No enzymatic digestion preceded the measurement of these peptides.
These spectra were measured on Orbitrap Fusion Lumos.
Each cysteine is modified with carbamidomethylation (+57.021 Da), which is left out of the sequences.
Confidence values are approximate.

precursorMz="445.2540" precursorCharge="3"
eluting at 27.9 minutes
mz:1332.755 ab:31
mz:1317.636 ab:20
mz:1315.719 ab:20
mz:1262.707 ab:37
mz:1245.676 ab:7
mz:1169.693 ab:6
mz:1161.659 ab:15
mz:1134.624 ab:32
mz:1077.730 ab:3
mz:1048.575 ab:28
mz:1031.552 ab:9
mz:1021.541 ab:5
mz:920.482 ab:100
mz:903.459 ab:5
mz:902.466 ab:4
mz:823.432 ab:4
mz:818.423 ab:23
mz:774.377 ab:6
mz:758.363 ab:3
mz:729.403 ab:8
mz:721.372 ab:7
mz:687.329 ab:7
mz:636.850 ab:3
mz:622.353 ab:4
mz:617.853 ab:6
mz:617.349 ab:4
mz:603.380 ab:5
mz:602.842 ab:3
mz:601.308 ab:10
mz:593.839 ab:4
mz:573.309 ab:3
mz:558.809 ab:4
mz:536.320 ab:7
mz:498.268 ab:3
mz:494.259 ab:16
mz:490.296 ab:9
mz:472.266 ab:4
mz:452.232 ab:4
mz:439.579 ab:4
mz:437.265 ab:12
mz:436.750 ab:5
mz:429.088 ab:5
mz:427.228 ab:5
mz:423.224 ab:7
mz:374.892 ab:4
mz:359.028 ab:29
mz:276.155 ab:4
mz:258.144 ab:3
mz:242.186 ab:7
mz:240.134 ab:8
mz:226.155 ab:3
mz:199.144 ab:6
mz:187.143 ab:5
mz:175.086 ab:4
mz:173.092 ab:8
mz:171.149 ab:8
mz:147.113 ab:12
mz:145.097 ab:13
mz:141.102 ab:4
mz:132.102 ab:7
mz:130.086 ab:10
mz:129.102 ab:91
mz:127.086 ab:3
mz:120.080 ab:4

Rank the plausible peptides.
ATLKPSNKAFEK (99%)

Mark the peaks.
immonium F at 120.080 | y1-H2O at 129.102 | y1-NH3 at 130.086 | a2 at 145.097 | y1 at 147.113 | b2 at 173.092 | internal KP at 226.155 | internal LK at 242.186 | y2-H2O at 258.144 | y2 at 276.155 | y3 at 423.224 | internal KPSN at 427.228 | parent-NH3^3 at 439.579 | y8-NH3^2 at 452.232 | y4 at 494.259 | internal PSNKA at 498.268 | y5 at 622.353 | y7 at 823.432 | y8-H2O at 902.466 | y8-NH3 at 903.459 | y8 at 920.482 | y9-NH3 at 1031.552 | y9 at 1048.575 | y10 at 1161.659 | y11-NH3 at 1245.676 | y11 at 1262.707

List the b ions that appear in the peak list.
b2.

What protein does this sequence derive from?
DNA-directed RNA polymerase II subunit RPB1 (POLR2A, P24928), residues 907 to 918.

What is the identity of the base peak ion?
The peak at m/z 920.482 belongs to y8, i.e. the last 8 residues (PSNKAFEK), charge 1+.

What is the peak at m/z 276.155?
That peak, m/z 276.155, is y2: the last 2 residues (EK), charge 1+.